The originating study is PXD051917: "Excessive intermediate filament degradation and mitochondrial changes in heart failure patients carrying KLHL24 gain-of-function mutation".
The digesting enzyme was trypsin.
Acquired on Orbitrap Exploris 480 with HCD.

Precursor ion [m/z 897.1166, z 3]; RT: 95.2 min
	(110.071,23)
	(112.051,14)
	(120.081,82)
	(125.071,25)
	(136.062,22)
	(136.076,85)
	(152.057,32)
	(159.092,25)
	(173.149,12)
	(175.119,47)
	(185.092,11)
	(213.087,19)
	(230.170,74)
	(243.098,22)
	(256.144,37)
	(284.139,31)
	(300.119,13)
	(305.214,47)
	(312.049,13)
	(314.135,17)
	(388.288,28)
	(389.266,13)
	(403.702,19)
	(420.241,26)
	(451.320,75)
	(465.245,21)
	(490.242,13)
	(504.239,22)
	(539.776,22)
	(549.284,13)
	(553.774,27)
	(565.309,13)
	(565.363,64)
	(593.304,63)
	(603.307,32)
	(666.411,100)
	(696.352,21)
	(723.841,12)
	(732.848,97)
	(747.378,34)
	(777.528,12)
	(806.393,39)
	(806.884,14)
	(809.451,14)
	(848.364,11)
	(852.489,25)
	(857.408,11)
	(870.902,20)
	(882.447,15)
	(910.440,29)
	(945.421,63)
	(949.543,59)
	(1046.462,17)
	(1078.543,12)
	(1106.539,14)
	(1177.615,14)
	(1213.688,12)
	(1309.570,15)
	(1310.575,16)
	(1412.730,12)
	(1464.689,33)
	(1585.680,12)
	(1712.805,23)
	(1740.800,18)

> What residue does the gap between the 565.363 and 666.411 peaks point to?
Taking the difference yields 101.048, in agreement with threonine (T), residue mass 101.048.

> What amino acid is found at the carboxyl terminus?
Lysine, i.e. K.

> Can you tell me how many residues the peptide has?
18 residues in total.

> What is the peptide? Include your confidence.
#1 [+304.2071]-DRDDNSVVGSDFEPWTNK[+304.2071] [99%]

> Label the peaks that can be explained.
m/z 666.411: y3
m/z 732.848: b11++
m/z 120.081: immonium F
m/z 451.320: y1
m/z 565.363: y2
m/z 949.543: y5
m/z 305.214: cleaved tag
m/z 806.393: b4
m/z 256.144: int(PW-CO)
m/z 1464.689: b11
m/z 603.307: b8++
m/z 284.139: int(PW)
m/z 553.774: b7++
m/z 420.241: b1
m/z 159.092: immonium W
m/z 852.489: y4
m/z 1712.805: a13
m/z 504.239: b6++
m/z 870.902: b13++
m/z 403.702: b4++
m/z 1740.800: b13
m/z 1106.539: b7
m/z 1078.543: a7
m/z 723.841: b11-H2O++

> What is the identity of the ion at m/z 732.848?
m/z 732.848, ion b11++, the first 11 residues (DRDDNSVVGSD), charge 2+.